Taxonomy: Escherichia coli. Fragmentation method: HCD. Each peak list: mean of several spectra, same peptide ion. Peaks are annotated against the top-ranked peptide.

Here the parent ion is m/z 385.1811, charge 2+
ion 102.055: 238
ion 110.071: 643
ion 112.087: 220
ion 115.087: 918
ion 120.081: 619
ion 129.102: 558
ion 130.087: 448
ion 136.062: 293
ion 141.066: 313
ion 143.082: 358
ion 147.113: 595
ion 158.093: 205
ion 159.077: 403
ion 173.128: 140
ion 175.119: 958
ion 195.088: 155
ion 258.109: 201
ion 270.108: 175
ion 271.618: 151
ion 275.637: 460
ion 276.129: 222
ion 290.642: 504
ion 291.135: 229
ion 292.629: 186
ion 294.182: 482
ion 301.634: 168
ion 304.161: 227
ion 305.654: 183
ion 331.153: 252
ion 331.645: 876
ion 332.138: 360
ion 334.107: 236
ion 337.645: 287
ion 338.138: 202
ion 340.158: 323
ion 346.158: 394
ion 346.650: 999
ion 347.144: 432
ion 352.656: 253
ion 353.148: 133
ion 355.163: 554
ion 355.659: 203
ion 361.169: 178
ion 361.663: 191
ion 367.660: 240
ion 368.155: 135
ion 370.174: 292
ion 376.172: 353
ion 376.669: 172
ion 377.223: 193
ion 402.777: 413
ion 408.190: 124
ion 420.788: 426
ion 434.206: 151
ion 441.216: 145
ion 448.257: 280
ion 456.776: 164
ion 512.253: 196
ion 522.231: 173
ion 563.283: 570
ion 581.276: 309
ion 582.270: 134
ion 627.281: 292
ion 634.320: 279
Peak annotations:
115.087: a(2)
120.081: F immonium
147.113: y(1)
563.283: y(5)-CH4SO
129.102: y(1)-H2O
294.182: y(2)
130.087: y(1)-NH3
143.082: b(2)
376.172: precursor-H2O 2+
627.281: y(5)
448.257: y(4)-CH4SO
634.320: y(6)-CH4SO
334.107: int DAM[Oxidation]
258.109: b(3)
512.253: y(4)
377.223: y(3)-CH4SO
376.669: precursor-NH3 2+
441.216: y(3)
Leading candidate: AADAM[Oxidation]FK (confidence 0.99)
Modifications: oxidation on M5; Cleavages seen: 5 of 6; Protein: Cell division coordinator CpoB (cpoB, P45955); Taxon: Escherichia coli; Order not fixed by the main ion series: none